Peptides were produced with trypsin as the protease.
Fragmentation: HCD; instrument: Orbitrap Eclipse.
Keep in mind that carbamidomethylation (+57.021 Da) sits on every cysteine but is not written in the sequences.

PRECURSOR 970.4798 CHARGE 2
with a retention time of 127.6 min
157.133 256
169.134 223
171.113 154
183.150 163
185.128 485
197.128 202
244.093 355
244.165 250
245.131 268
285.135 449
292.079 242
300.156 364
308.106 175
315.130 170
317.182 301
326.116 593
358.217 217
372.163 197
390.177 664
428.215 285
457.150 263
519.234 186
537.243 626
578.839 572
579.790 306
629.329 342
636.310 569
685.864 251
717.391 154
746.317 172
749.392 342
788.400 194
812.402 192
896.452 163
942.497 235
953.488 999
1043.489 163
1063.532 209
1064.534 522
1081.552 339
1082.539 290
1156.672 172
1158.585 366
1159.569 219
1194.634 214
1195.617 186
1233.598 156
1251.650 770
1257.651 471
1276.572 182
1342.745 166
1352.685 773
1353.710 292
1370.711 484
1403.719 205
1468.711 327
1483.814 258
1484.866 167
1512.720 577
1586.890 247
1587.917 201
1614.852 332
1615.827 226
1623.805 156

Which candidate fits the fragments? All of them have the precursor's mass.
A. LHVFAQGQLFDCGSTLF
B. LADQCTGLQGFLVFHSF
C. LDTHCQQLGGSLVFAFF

The answer is B, LADQCTGLQGFLVFHSF. Looking at matched b and y ions, we get 0 for A, 16 for B and 0 for C.

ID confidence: good
Ions assigned:
a2 157.133
internal-GL 171.113
b2 185.128
internal-DQ 244.093
internal-FH 285.135
b3 300.156
internal-ADQ 315.130
y3-H2O 372.163
y3 390.177
b4 428.215
y4-H2O 519.234
y4 537.243
y5 636.310
b7 746.317
y6 749.392
y7 896.452
y8 953.488
y9-H2O 1063.532
y9-NH3 1064.534
y9 1081.552
y10 1194.634
y11 1251.650
y12 1352.685
b13 1403.719
y13 1512.720